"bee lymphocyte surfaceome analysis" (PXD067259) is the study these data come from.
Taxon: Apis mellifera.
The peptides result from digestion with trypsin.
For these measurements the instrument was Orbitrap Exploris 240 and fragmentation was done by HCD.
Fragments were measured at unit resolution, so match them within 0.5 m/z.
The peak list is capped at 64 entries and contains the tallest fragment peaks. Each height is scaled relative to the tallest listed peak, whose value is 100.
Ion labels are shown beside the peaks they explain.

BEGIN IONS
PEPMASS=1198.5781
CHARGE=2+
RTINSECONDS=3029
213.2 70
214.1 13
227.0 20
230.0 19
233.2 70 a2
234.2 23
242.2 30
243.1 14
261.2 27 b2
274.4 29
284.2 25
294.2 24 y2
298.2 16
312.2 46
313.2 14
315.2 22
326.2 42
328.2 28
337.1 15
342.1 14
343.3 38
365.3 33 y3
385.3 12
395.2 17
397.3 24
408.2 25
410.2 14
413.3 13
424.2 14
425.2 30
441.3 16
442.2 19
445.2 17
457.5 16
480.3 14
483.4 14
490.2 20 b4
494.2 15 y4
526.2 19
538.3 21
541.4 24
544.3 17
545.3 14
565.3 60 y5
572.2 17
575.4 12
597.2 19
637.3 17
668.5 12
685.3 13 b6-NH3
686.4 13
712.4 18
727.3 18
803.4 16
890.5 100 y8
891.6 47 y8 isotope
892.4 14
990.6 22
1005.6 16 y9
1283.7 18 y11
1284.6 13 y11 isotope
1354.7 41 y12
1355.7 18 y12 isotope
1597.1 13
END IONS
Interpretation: FLNDPDVLQAFMDPEVAEAFK
Est. probability: 99%
Calculated mass: 2395.1406 Da; Precursor mass error: +0.4 ppm; Explained intensity: 34%; Cleavages seen: 10 of 20; Protein's organism: Apis mellifera